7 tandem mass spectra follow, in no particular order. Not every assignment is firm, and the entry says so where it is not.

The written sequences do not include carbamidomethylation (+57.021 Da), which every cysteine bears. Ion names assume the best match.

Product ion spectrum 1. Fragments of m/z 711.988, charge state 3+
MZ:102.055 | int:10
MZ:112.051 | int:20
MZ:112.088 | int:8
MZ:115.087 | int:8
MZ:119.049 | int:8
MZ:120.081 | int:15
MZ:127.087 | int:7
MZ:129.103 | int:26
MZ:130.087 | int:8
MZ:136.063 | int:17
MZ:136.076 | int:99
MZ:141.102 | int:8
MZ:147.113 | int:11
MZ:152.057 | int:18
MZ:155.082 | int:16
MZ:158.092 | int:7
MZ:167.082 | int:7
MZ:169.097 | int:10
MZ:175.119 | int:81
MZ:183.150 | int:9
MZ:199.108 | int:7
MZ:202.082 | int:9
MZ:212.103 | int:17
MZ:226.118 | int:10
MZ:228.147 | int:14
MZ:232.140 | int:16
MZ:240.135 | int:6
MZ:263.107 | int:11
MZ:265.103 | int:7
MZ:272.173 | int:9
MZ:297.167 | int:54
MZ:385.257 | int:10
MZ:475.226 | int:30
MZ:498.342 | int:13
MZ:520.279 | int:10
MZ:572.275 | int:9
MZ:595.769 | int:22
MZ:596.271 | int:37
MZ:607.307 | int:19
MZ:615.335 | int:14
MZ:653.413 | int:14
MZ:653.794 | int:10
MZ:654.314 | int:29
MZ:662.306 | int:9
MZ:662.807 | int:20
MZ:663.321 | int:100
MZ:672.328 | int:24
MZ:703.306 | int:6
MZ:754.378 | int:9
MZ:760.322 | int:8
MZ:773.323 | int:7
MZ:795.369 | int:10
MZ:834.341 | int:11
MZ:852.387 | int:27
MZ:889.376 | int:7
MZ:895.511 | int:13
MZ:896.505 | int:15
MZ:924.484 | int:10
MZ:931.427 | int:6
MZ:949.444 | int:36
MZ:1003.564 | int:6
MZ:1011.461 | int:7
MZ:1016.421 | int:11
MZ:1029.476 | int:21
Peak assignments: {"y1": 147.113, "y6": 520.279, "y7": 607.307, "y9": 795.369, "y10": 852.387, "y11": 949.444, "y11++": 475.226, "y1-H2O": 129.103, "y1-NH3": 130.087, "y11-H2O": 931.427, "b9-H3PO4": 754.378, "b9-H2O": 834.341, "b11-H3PO4": 924.484, "int SGG": 202.082, "int PGG": 212.103, "imm Y": 136.076}
Leading candidate: TGSAT[Phospho]PLGSVAYPGGMSGGTGTK
Chance of being right: 0.65
Alternative assignments: TGS[Phospho]ATPLGSVAYPGGMSGGTGTK (0.15); T[Phospho]GSATPLGSVAYPGGMSGGTGTK (0.05)
Too few site-determining ions to place the modification firmly.

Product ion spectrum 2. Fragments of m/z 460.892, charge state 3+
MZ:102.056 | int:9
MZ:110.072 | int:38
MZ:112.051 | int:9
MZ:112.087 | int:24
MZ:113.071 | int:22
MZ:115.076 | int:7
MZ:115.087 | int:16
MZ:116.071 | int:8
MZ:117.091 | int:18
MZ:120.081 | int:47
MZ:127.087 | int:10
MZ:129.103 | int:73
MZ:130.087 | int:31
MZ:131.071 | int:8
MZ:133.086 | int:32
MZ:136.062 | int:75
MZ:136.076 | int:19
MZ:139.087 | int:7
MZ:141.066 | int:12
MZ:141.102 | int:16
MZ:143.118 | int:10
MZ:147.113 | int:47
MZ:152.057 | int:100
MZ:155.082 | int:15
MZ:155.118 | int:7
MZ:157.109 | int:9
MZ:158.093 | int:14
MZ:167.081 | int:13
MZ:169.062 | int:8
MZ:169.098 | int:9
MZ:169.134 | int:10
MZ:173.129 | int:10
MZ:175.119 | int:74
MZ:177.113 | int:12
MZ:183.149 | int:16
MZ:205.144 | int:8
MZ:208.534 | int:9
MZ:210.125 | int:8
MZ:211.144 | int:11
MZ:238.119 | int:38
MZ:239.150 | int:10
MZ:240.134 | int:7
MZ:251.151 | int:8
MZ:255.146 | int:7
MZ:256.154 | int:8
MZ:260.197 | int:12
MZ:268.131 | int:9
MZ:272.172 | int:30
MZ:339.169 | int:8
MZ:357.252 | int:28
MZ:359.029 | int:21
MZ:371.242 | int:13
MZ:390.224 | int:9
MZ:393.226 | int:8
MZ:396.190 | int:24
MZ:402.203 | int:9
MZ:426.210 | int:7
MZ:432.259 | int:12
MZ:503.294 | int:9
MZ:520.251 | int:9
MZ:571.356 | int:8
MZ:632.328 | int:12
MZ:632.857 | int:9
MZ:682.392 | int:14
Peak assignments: {"y1": 175.119, "y4": 432.259, "y5": 503.294, "y1-H2O": 157.109, "y1-NH3": 158.093, "b4-H2O": 426.210, "imm E": 102.056, "imm R-NH3": 112.087}
Leading candidate: REASIS[Phospho]GPASGLR
Chance of being right: 0.60
Alternative assignments: REAS[Phospho]ISGPASGLR (0.20)
Too few site-determining ions to place the modification firmly.

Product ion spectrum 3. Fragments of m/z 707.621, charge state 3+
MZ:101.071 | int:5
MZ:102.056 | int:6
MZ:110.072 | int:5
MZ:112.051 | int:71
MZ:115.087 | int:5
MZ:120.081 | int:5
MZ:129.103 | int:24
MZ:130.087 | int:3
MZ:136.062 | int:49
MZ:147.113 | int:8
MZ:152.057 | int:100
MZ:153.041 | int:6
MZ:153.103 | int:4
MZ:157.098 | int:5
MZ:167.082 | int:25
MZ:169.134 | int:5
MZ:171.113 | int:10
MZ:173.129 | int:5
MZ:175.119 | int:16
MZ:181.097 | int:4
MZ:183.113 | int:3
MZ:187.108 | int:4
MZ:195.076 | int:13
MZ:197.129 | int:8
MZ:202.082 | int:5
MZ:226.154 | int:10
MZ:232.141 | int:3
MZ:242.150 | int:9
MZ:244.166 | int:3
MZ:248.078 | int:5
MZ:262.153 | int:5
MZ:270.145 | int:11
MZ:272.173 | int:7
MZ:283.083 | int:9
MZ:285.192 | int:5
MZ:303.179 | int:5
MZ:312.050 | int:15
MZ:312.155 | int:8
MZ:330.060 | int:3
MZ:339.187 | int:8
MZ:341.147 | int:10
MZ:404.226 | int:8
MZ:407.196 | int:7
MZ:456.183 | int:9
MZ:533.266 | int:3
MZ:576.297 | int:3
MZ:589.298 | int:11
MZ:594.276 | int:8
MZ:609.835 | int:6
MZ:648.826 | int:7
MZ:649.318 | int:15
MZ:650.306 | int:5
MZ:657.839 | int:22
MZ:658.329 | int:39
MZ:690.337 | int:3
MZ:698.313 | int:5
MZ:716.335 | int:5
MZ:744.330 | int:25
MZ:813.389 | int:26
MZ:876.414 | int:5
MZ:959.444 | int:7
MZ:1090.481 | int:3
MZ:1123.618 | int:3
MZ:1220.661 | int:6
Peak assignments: {"y1": 175.119, "y2": 232.141, "y3": 303.179, "y4": 404.226, "y5": 533.266, "y8++": 456.183, "b2": 171.113, "b3": 242.150, "y7-H3PO4": 716.335, "y8-H3PO4": 813.389, "y8-H3PO4++": 407.196, "b2-H2O": 153.103, "b8-H3PO4": 698.313, "imm E": 102.056}
Leading candidate: LGAANSDS[Phospho]VDSLPS[Phospho]NETAGR
Chance of being right: 0.45
Alternative assignments: LGAANS[Phospho]DSVDSLPS[Phospho]NETAGR (0.30); LGAANSDSVDS[Phospho]LPS[Phospho]NETAGR (0.15)
Too few site-determining ions to place the modification firmly.

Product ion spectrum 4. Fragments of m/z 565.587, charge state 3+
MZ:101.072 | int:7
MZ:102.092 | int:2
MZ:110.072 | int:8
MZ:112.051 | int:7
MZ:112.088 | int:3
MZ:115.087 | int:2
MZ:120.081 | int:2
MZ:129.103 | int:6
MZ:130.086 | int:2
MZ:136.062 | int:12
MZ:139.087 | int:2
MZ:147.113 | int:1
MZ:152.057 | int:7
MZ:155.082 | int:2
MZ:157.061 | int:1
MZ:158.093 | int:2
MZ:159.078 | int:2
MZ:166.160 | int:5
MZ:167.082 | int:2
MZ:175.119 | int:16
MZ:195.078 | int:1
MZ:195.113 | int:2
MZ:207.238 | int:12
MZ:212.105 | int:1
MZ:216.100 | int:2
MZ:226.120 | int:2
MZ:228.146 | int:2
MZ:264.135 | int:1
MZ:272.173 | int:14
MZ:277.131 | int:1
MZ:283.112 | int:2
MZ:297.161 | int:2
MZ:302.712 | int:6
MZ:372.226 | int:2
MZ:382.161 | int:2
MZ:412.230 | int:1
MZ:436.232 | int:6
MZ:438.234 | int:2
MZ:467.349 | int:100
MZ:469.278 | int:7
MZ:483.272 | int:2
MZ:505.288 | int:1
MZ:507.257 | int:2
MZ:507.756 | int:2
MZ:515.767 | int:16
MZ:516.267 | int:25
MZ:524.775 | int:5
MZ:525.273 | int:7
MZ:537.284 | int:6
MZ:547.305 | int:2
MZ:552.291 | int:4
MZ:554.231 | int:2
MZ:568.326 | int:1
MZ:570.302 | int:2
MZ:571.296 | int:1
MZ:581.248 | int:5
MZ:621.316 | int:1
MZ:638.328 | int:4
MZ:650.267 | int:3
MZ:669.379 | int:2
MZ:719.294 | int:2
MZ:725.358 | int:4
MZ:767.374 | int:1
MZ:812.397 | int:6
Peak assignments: {"y1": 175.119, "y4": 436.232, "y5": 537.284, "y6": 638.328, "y7": 725.358, "y8": 812.397, "b2": 228.146, "b5": 581.248, "y1-NH3": 158.093, "b5-H3PO4": 483.272, "b6-H3PO4": 570.302, "b6-H2O": 650.267, "imm Q": 101.072, "imm R-NH3": 112.088, "imm F": 120.081}
Leading candidate: RAS[Phospho]SVSSQSSTTGGFR
Chance of being right: 0.75
Alternative assignments: RASS[Phospho]VSSQSSTTGGFR (0.20)
Too few site-determining ions to place the modification firmly.

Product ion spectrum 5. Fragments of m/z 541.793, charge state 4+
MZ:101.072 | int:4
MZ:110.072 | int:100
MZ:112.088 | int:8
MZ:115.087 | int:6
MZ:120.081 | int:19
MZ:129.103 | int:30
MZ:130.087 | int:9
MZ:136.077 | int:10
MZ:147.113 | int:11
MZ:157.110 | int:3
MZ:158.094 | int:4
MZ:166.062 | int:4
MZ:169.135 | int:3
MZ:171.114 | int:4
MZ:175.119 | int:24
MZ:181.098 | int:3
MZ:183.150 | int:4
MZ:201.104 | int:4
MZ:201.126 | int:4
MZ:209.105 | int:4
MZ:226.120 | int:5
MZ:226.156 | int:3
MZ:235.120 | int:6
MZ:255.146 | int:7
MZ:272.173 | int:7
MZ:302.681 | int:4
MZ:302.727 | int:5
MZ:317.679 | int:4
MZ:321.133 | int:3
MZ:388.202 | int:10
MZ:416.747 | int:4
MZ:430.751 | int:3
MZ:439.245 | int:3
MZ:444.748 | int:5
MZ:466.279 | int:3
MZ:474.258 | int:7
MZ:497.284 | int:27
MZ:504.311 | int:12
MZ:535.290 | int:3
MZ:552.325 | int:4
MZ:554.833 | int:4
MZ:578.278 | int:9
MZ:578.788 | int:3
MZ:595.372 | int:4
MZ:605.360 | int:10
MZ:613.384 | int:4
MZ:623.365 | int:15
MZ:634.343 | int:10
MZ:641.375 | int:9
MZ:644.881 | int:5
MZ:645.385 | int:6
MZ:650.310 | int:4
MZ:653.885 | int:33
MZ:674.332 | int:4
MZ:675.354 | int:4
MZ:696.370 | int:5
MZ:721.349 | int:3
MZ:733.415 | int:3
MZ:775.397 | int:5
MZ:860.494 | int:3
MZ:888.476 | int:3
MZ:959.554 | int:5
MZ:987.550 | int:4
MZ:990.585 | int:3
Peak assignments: {"y1": 175.119, "y9++": 504.311, "y10++": 554.833, "y11++": 605.360, "y12++": 653.885, "b6": 650.310, "b7": 721.349, "y1-H2O": 157.110, "y1-NH3": 158.094, "y9-NH3": 990.585, "y12-H2O++": 644.881, "b5-H3PO4": 439.245, "b6-H3PO4": 552.325, "b7-H3PO4": 623.365, "int AH": 209.105, "int PQ": 226.120, "int HP": 235.120, "imm Q": 101.072, "imm H": 110.072, "imm R-NH3": 112.088, "y12-H2O++ isotope": 645.385}
Leading candidate: RAS[Phospho]AALAHPTTPVRPQAALR
Chance of being right: 0.90

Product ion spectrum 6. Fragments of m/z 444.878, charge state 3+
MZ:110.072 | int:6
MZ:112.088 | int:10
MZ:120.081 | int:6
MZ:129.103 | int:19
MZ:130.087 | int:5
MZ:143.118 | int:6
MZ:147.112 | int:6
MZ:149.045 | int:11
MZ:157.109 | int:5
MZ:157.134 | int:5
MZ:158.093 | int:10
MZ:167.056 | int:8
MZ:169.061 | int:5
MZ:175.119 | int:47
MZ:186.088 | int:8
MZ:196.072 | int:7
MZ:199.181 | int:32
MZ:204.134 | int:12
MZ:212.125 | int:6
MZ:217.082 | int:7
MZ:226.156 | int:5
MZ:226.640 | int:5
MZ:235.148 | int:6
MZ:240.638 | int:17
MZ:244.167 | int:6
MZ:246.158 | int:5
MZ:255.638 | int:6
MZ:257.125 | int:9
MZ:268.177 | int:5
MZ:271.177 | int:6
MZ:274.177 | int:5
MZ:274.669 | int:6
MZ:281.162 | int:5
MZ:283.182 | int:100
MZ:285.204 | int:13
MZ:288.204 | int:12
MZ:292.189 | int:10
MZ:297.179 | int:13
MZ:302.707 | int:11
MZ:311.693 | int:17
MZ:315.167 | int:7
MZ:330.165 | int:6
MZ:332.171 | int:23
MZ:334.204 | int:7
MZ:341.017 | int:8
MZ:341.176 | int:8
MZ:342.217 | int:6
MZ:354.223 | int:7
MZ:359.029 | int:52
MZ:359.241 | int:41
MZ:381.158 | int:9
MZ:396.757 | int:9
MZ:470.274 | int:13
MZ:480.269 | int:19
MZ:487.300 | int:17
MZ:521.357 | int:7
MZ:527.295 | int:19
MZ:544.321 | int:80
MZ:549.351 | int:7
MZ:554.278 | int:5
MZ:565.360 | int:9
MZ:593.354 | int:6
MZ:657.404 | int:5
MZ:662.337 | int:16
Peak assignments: {"y1": 175.119, "y2": 288.204, "y3": 359.241, "y4": 487.300, "y5": 544.321, "y6": 657.404, "b2": 285.204, "y1-H2O": 157.109, "y1-NH3": 158.093, "y2-NH3": 271.177, "y3-NH3": 342.217, "y4-NH3": 470.274, "y5-NH3": 527.295, "b2-NH3": 268.177, "b3-H3PO4": 354.223, "int GQA": 257.125, "imm R-NH3": 112.088}
Leading candidate: RKS[Phospho]S[Phospho]GLGQALR
Chance of being right: 0.99

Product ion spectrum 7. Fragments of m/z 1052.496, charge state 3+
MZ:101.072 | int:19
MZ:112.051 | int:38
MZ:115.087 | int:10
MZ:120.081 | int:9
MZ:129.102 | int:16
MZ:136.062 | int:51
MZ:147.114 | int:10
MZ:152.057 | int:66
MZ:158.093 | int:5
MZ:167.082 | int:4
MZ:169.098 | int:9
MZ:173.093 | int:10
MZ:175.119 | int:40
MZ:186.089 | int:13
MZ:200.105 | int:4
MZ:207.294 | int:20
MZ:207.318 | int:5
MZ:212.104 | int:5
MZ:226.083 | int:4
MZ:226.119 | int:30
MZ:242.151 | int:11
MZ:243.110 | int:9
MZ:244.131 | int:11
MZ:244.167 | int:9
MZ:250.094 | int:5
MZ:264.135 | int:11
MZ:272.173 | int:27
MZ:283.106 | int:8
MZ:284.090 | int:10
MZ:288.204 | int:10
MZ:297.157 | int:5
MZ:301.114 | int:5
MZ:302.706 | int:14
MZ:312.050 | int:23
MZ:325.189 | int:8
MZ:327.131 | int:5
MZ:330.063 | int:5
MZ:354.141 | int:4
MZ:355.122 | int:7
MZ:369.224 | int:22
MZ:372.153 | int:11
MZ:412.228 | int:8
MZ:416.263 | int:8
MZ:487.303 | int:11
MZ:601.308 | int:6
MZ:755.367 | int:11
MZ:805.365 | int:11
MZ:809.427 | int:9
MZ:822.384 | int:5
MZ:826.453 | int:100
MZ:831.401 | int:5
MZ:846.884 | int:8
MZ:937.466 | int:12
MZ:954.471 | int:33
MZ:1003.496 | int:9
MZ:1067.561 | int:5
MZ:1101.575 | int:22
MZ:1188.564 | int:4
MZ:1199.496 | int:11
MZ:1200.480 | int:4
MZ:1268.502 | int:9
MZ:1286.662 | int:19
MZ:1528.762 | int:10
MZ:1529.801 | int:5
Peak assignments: {"y1": 175.119, "y2": 288.204, "y3": 416.263, "y4": 487.303, "y7": 826.453, "y9": 1101.575, "y11": 1286.662, "y13": 1528.762, "b2": 186.089, "b3": 301.114, "b4": 372.153, "y7-NH3": 809.427, "b3-H2O": 283.106, "b3-NH3": 284.090, "b4-H2O": 354.141, "b4-NH3": 355.122, "b8-H3PO4": 822.384, "b11-NH3": 1199.496, "b15-H2O++": 805.365, "a1": 101.072, "a2": 158.093, "int AQP": 297.157, "int PQV": 325.189, "imm F": 120.081}
Leading candidate: QGDAQPRS[Phospho]PAQSPQVNQGQFQPNQAQIR
Chance of being right: 0.55
Alternative assignments: QGDAQPRSPAQS[Phospho]PQVNQGQFQPNQAQIR (0.35)
Too few site-determining ions to place the modification firmly.

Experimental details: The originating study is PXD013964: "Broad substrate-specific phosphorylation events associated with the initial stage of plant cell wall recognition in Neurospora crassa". Origin (species): Neurospora crassa. The enzyme used for digestion was trypsin. Spectra from Q Exactive.